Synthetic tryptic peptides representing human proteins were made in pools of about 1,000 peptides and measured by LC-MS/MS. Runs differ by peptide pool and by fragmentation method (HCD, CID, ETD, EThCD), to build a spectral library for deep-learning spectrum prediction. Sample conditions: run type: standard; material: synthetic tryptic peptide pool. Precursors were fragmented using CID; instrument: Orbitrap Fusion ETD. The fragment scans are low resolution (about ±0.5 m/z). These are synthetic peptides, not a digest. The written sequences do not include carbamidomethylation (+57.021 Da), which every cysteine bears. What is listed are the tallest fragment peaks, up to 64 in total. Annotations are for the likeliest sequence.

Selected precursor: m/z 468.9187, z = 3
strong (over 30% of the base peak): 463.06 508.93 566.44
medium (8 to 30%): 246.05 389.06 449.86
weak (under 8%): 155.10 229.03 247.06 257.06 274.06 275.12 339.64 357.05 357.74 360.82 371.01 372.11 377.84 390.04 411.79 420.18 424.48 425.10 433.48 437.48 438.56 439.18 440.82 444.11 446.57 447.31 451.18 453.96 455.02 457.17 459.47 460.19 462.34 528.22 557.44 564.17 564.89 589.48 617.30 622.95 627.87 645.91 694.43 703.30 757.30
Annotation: y3 451.18, y4 564.17, y7++ 460.19, y8++ 508.93, y9++ 566.44, y10++ 622.95, b2 274.06, b3 389.06, b3-H2O 371.01, a2 246.05, precursor-H2O+++ 463.06, b3 isotope 390.04
Interpretation: CLDPAQRILYR 0.99
Modified residues: only the fixed ones | Precursor mass error: -0.1 ppm | Explained intensity: 76% | Backbone bonds with an ion: 6 of 10 | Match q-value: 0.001 | Measured neutral mass: 1403.734 Da | Order not shown by the fragments: A5-R7, L9-R11